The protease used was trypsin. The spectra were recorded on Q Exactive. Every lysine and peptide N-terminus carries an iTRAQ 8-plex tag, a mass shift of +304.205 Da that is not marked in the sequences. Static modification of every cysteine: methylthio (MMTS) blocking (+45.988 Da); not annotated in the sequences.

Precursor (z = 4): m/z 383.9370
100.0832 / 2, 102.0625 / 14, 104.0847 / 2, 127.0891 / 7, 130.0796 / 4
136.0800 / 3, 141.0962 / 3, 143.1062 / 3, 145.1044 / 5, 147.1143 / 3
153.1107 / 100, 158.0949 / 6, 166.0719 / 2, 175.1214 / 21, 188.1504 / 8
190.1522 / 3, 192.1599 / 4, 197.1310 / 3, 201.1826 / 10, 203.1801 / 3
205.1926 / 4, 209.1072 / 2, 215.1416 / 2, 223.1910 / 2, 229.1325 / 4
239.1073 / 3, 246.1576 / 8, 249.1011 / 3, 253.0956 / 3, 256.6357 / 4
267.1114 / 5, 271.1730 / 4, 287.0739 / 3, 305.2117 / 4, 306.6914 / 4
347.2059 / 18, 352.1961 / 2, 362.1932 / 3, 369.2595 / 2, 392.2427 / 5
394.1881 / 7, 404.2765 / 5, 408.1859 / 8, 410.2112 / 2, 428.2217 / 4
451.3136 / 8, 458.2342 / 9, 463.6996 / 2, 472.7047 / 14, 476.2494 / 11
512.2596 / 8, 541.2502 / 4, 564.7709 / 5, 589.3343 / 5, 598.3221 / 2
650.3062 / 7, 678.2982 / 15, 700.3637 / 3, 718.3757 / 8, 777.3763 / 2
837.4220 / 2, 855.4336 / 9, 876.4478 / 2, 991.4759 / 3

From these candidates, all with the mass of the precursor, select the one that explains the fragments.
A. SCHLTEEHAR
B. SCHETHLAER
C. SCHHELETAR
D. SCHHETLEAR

The answer is C, SCHHELETAR. b and y ions that find a matching peak: 9 for A, 6 for B, 13 for C and 11 for D.

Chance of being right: 0.99
Annotation: 158.0949 is y1-NH3, 175.1214 is y1, 229.1325 is y2-NH3, 246.1576 is y2, 305.2117 is cleaved tag, 347.2059 is y3, 392.2427 is b1, 408.1859 is b4^2, 428.2217 is y7^2, 458.2342 is y4-H2O, 463.6996 is b5-H2O^2, 472.7047 is b5^2, 476.2494 is y4, 541.2502 is b2, 589.3343 is y5, 650.3062 is a3, 678.2982 is b3, 700.3637 is y6-H2O, 718.3757 is y6, 837.4220 is y7-H2O, 855.4336 is y7